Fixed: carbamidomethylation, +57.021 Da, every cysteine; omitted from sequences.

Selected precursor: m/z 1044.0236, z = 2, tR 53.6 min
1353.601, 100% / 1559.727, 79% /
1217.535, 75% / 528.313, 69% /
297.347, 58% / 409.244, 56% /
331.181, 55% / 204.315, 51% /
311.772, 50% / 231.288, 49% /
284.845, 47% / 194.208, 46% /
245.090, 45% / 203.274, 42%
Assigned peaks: y_3 409.24; y_13 1559.73; b_5 528.31
Possible identities:
1. KSQALNVEAFENFAEYVK	possible, 60%
2. none of these	possible, 40%
Observed mass: 2086.033 Da

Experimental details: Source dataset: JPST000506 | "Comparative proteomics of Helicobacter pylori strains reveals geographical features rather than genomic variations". The sample: organism: Helicobacter pylori. Digestion: trypsin.